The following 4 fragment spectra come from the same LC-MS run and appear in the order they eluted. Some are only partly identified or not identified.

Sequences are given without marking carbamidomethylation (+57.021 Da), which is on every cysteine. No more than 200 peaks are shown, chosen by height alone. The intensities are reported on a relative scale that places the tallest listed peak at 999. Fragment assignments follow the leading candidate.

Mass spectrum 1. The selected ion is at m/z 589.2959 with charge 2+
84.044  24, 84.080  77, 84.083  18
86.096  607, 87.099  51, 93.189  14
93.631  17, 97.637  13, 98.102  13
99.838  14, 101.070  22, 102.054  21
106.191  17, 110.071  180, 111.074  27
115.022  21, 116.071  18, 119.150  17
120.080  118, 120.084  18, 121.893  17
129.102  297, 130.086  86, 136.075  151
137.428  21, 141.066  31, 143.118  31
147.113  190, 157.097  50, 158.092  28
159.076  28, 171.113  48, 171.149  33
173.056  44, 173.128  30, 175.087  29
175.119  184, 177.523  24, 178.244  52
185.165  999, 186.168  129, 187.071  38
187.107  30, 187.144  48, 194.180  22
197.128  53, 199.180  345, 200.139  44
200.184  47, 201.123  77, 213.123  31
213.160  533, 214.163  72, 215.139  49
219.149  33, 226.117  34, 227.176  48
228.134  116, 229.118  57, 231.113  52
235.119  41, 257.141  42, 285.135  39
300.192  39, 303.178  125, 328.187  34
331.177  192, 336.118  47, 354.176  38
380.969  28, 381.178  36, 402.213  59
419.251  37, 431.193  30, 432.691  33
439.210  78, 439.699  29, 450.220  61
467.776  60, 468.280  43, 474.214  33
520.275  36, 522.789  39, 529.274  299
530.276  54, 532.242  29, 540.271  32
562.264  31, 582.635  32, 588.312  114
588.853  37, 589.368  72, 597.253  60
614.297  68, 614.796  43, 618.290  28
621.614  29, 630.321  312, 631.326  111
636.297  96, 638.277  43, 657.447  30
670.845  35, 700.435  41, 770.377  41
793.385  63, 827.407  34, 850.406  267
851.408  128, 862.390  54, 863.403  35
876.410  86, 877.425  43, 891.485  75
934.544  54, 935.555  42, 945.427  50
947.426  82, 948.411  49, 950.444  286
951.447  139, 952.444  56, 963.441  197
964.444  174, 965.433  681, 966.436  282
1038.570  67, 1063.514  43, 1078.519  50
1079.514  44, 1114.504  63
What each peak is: -
What it could be: unassigned

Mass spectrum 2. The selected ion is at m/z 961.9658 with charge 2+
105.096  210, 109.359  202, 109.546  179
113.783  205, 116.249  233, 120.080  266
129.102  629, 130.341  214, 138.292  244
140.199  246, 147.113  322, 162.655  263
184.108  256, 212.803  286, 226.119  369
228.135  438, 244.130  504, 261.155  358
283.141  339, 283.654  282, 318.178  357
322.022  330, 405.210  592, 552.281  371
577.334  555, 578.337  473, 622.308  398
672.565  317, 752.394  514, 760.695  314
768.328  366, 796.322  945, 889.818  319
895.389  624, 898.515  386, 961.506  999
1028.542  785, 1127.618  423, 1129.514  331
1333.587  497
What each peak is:
* 120.080 = imm(F)
* 129.102 = y1-H2O
* 147.113 = y1
* 244.130 = y2-NH3
* 261.155 = y2
* 318.178 = y3
* 405.210 = y4
* 552.281 = y5
* 752.394 = y7
* 768.328 = a8
* 796.322 = b8
* 895.389 = b9
* 1028.542 = y9
* 1127.618 = y10
What it could be:
#1 GATDADQHVLYSIFSGNK - strong, 90%
PTMs: none; Monoisotopic mass: 1921.9170 Da; Cleavage: one end was not made by the enzyme

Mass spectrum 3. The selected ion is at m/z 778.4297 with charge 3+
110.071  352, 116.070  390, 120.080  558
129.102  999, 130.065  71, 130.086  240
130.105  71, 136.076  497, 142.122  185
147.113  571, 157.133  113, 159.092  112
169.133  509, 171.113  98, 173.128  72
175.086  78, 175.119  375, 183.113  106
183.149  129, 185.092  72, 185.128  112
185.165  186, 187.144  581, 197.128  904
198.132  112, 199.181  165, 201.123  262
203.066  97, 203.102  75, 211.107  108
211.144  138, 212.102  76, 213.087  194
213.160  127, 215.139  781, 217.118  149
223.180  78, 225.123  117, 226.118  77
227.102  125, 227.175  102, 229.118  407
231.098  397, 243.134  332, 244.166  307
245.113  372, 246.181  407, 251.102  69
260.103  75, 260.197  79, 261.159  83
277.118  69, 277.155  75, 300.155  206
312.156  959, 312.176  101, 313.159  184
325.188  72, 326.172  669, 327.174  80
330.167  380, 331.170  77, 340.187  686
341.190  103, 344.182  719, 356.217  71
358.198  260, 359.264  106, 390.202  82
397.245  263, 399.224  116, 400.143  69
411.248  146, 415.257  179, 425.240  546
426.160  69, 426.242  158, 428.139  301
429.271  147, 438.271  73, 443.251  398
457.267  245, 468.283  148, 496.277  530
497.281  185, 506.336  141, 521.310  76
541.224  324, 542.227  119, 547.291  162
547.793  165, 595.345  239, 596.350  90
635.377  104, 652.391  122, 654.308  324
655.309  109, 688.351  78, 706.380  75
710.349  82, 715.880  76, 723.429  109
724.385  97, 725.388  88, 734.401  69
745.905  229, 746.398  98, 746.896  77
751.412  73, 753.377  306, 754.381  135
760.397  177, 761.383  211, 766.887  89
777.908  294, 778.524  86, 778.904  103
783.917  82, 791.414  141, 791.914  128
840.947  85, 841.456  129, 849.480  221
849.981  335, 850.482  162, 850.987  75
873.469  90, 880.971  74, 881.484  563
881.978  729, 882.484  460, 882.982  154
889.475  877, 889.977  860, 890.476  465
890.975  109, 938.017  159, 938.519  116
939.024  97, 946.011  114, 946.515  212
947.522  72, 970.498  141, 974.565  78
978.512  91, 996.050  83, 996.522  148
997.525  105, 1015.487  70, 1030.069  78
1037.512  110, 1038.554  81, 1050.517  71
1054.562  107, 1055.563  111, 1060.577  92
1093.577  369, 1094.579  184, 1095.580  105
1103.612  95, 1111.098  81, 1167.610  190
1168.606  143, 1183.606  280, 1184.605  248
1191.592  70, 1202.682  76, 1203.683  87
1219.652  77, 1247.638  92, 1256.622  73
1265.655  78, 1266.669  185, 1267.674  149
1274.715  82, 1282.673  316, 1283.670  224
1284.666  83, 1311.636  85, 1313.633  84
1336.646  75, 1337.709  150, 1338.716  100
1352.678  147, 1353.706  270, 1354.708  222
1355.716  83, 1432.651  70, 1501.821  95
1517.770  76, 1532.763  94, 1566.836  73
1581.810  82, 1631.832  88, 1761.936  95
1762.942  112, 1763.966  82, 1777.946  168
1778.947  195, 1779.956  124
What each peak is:
* 120.080 = imm(F)
* 129.102 = y1-H2O
* 130.086 = y1-NH3
* 130.105 = y1-H2O iso1
* 147.113 = y1
* 187.144 = a2
* 197.128 = b2-H2O
* 198.132 = b2-H2O iso1
* 215.139 = b2
* 246.181 = y2
* 300.155 = internal DLA
* 312.156 = internal PVD
* 313.159 = internal PVD iso1
* 326.172 = b3-H2O
* 327.174 = b3-H2O iso1
* 330.167 = internal TEV
* 331.170 = internal TEV iso1
* 344.182 = b3
* 359.264 = y3
* 390.202 = internal EFI
* 399.224 = internal VDLA
* 415.257 = a4
* 425.240 = b4-H2O
* 426.242 = b4-H2O iso1
* 443.251 = b4
* 496.277 = internal PVDLA
* 497.281 = internal PVDLA iso1
* 506.336 = y4
* 595.345 = internal PVDLAV
* 596.350 = internal PVDLAV iso1
* 635.377 = y5
* 791.414 = y13^2
* 791.914 = y13^2 iso1
* 840.947 = y14^2
* 849.480 = b8-H2O
* 850.482 = b8-H2O iso1
* 889.475 = y15^2
* 889.977 = y15^2 iso1
* 890.476 = y15^2 iso2
* 890.975 = y15^2 iso3
* 946.011 = y16^2
* 946.515 = y16^2 iso1
* 1054.562 = y8
* 1055.563 = y8 iso1
* 1183.606 = y9
* 1184.605 = y9 iso1
* 1265.655 = y10-NH3
* 1282.673 = y10
* 1283.670 = y10 iso1
* 1284.666 = y10 iso2
* 1353.706 = y11
* 1354.708 = y11 iso1
* 1355.716 = y11 iso2
* 1581.810 = y13
* 1777.946 = y15
* 1778.947 = y15 iso1
* 1779.956 = y15 iso2
What it could be:
#1 ITEVIPVDLAVEQM[Dioxidation]KEFIVK - strong, 90%
PTMs: dioxidation on M14; Monoisotopic mass: 2332.2600 Da

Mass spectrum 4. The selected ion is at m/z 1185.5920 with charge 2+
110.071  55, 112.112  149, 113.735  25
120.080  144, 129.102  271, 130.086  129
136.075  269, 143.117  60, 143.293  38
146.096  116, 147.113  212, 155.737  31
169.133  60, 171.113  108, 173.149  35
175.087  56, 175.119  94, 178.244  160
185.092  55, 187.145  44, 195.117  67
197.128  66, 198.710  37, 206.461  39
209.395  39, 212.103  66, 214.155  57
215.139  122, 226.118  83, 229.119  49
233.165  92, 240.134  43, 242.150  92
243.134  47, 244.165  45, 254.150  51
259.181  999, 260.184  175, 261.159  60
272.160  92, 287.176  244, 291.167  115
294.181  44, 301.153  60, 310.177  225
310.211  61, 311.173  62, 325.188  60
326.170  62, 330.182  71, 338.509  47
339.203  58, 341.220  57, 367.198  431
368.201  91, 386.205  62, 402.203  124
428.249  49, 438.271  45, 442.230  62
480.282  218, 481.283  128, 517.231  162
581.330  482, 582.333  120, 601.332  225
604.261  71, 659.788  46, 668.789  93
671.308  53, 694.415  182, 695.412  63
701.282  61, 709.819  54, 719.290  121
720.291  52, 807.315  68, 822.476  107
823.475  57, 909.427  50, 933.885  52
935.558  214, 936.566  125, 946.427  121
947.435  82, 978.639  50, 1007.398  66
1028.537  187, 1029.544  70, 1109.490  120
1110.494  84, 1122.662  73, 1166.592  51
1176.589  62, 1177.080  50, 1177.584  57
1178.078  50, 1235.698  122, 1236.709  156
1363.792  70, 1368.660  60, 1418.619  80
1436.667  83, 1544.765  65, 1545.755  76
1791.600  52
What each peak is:
* 120.080 = imm(F)
* 129.102 = y1-H2O
* 130.086 = y1-NH3
* 136.075 = imm(Y)
* 143.117 = internal LG-CO
* 146.096 = a1
* 147.113 = y1
* 171.113 = internal LG
* 187.145 = internal IT-CO
* 197.128 = internal IT-H2O
* 214.155 = internal LQ-CO
* 215.139 = internal IT
* 229.119 = internal ID
* 242.150 = internal LQ
* 254.150 = internal TLG-H2O
* 259.181 = a2
* 260.184 = a2 iso1
* 272.160 = internal TLG
* 287.176 = b2
* 301.153 = internal NSV
* 310.177 = y2
* 341.220 = internal VLQ
* 367.198 = y3
* 368.201 = y3 iso1
* 402.203 = b3
* 428.249 = internal SVLQ
* 480.282 = y4
* 481.283 = y4 iso1
* 517.231 = b4
* 581.330 = y5
* 582.333 = y5 iso1
* 604.261 = b5
* 659.788 = b12-H2O^2
* 668.789 = b12^2
* 694.415 = y6
* 695.412 = y6 iso1
* 701.282 = b6-H2O
* 719.290 = b6
* 720.291 = b6 iso1
* 822.476 = y7
* 823.475 = y7 iso1
* 935.558 = y8
* 936.566 = y8 iso1
* 1007.398 = b9
* 1176.589 = p-H2O^2
* 1235.698 = y11
* 1236.709 = y11 iso1
* 1363.792 = y12
* 1418.619 = b13-NH3
What it could be:
#1 [Delta:H(2)C(2)]-FIDDSDSNSKNSVLQITLGYK - strong, 90%
PTMs: an acetaldehyde adduct on the N-terminus; Monoisotopic mass: 2369.1751 Da; Species: Prevotella intermedia

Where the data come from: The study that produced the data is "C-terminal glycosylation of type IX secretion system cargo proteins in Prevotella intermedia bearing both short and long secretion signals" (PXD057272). The sample under study is from Prevotella intermedia ATCC 25611 = DSM 20706. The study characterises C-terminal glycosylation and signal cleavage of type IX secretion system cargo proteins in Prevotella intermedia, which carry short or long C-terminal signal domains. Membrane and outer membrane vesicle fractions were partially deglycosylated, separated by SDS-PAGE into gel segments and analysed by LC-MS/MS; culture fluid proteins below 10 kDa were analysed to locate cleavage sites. The sample: strain: ATCC 25611; medium: brain-heart infusion and tryptic soy broth with hemin, vitamin K and cysteine; time: 24 h growth. The enzyme used for digestion was trypsin. Mass spectrometer: Orbitrap Fusion Lumos.